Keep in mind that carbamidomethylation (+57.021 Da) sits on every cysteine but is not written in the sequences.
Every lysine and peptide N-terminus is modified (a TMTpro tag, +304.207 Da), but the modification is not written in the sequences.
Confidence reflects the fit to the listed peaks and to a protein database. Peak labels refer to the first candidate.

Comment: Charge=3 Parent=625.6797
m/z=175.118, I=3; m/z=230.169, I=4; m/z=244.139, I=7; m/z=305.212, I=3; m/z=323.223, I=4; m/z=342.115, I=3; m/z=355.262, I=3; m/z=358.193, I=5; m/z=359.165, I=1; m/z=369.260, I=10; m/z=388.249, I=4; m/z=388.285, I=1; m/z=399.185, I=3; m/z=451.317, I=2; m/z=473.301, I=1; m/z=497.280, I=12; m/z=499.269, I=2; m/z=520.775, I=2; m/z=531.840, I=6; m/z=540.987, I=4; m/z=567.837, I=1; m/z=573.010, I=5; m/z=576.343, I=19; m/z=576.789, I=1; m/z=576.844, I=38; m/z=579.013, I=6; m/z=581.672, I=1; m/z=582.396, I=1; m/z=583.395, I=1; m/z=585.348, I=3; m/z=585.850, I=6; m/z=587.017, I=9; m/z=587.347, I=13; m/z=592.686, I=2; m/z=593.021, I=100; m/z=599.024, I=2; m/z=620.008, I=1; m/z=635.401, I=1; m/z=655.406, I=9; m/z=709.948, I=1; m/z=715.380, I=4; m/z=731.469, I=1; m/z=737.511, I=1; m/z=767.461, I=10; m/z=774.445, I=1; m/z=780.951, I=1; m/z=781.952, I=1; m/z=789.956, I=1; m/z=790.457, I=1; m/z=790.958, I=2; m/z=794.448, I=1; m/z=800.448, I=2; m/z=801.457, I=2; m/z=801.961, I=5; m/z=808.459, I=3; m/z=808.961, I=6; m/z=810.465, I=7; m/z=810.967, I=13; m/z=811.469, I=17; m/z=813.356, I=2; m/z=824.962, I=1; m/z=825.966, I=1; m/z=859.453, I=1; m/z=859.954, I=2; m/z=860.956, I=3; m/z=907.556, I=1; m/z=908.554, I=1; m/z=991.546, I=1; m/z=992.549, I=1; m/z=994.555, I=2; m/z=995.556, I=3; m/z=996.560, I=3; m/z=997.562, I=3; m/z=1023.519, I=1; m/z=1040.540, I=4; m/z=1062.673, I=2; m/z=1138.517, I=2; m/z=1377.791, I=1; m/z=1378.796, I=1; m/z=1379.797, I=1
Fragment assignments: 175.118 is y1 | 342.115 is y2 | 813.356 is y6 | 1138.517 is y9 | 737.511 is b1 | 369.260 is b1^2 | 1062.673 is b4 | 531.840 is b4^2 | 709.948 is b7^2 | 767.461 is b8^2 | 244.139 is y2-98 | 359.165 is y3-98 | 715.380 is y6-98 | 358.193 is y6-98^2 | 1040.540 is y9-98 | 520.775 is y9-98^2 | 593.021 is prec-98^3 | 620.008 is prec-17^3 | 305.212 is whole tag
Proposed peptide: KPIDSLRDS(+79.97)R (98%)
Modified residues: phosphorylation on S9
Chemical formula: C65[13C]14H138N19[15N]4O26P
Calculated monoisotopic mass: 1874.0272 Da
Matched intensity: 40%
Cleavages seen: 5 of 9
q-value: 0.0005
Order not fixed by the main ion series: P2-D4, S5-R7

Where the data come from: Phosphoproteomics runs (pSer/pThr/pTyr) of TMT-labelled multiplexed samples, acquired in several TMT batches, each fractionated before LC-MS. Sample conditions: fraction: 6. Cleaved with trypsin. Fragment ions were generated by HCD.